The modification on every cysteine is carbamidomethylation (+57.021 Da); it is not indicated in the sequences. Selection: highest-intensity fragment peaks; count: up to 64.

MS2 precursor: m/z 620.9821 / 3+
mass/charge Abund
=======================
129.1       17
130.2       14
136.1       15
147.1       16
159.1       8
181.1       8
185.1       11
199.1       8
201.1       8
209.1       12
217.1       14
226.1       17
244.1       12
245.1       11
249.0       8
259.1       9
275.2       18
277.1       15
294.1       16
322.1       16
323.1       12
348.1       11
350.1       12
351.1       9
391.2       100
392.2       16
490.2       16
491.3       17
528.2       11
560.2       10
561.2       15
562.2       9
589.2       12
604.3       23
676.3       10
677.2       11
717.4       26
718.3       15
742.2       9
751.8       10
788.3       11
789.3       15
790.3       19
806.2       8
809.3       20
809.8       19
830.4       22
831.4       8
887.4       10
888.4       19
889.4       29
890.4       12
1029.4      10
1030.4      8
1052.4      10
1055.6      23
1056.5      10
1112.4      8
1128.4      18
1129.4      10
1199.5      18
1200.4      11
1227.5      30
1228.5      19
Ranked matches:
* SGVDDRPLSSEEVVPFK (confidence 0.99)
Calculated mass: 1859.9265 Da | Precursor mass error: -1.1 ppm | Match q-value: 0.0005 | Protein's organism: Trichodesmium erythraeum | Neutral mass: 1859.924 Da | Residues whose order the peaks leave open: G2-V3, D5-E11
Interpreted peaks:
147.1  y1
294.1  y2
391.2  y3
490.2  y4
589.2  y5
718.3  y6
751.8  y13++
809.3  y14++
887.4  y16++
244.1  b3
277.1  y2-NH3
226.1  b3-H2O
677.2  b13-H2O++
392.2  y3 isotope

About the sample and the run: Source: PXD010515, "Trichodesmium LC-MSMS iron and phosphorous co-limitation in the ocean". Source organism: Trichodesmium erythraeum IMS101. Sample conditions: strain: IMS101. The peptides result from digestion with trypsin. Instrument of acquisition: Orbitrap Fusion. Fragment masses are of low resolution, good to about 0.5 m/z.